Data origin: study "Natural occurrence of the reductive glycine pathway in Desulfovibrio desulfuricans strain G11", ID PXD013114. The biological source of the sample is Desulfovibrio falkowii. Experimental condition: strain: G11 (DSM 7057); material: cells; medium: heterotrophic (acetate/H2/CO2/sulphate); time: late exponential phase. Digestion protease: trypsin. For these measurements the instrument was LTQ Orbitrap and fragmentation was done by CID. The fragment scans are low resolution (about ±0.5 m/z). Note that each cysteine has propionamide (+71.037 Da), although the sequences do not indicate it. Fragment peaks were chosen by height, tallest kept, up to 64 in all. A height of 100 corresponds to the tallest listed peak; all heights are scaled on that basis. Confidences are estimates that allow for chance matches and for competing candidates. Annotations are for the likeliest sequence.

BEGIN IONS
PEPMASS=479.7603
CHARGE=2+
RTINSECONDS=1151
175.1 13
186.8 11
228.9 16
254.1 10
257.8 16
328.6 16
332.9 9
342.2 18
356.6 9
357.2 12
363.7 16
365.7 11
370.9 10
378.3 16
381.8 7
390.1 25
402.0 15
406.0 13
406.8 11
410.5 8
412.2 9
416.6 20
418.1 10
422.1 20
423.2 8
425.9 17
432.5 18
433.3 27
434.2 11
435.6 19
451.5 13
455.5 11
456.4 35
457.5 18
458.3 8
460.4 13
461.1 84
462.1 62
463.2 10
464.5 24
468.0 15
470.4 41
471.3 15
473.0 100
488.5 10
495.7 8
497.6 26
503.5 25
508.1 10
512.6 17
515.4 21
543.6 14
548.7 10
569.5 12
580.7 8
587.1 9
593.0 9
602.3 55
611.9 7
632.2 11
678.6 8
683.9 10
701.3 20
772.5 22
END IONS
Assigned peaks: 357.2 is b4; 390.1 is y3; 451.5 is y8(2+); 456.4 is b5; 470.4 is precursor-18(2+); 602.3 is y5; 701.3 is y6; 772.5 is y7
Peptide call: GEAVVINEK, probability 0.90
Mods: none
Formula: C41H71N11O15
Mass error: -7.4 ppm
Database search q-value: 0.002
Species: Desulfovibrio falkowii
Precursor neutral mass: 957.506 Da